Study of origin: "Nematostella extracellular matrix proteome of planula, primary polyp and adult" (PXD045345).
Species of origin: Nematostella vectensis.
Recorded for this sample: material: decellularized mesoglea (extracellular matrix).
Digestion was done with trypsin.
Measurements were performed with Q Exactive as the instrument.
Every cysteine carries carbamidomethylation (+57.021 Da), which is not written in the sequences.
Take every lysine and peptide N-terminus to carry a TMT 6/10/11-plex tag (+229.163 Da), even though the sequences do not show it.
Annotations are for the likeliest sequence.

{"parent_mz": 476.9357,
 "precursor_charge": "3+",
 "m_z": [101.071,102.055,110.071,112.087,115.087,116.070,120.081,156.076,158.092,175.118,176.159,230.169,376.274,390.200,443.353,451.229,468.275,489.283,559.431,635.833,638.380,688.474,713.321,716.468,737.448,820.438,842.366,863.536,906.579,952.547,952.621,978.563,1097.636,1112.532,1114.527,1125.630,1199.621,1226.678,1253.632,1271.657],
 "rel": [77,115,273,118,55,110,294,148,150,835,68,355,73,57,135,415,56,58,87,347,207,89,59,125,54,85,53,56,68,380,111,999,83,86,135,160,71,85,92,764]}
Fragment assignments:
E immonium: 102.06
R-NH3 immonium: 112.09
F immonium: 120.08
y1-NH3+: 158.09
y1+: 175.12
cleaved tag: 230.17
y3+: 451.23
a1+: 559.43
a2+: 688.47
y5+: 713.32
b2+: 716.47
y6+: 842.37
b3+: 863.54
b4+: 978.56
a5+: 1097.64
b5+: 1125.63
Peptide candidates:
* KEFDFER | confident
Mods: only the fixed ones; Chemical formula: C60[13C]8H103N13[15N]2O18; Calculated mass: 1427.7815 Da; Share of listed intensity explained: 53%; Backbone bonds with an ion: 6 of 6; Observed mass: 1427.785 Da